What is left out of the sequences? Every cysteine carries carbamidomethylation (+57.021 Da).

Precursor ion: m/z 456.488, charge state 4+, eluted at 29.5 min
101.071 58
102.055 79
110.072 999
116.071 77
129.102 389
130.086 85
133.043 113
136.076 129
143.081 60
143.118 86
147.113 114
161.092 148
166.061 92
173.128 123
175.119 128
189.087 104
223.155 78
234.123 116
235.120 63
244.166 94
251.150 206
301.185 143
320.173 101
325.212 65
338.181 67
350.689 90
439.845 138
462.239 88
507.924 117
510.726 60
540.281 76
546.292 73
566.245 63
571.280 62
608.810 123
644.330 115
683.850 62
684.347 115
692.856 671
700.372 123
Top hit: TSLHPAHQDRLQ[Deamidated]HGPK
Est. probability: 0.50
Other candidates: TSLHPAHQ[Deamidated]DRLQHGPK (0.45)
Neutral mass: 1821.923 Da
Peak annotations, assuming the first: imm Q 101.071; imm H 110.072; y1-H2O+ 129.102; y1-NH3+ 130.086; y1+ 147.113; a2+ 161.092; b2+ 189.087; int(LH-CO) 223.155; int(HP) 235.120; y2+ 244.166; int(LH) 251.150; y3+ 301.185; int(SLH-H2O) 320.173; int(SLH) 338.181; y12+++ 462.239; y13+++ 507.924; y9++ 540.281; y10++ 608.810; y11++ 644.330; y12-H2O++ 683.850; b12-H2O++ 684.347; y12++ 692.856

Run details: The sample was sourced from Homo sapiens. Fragmentation mode: HCD.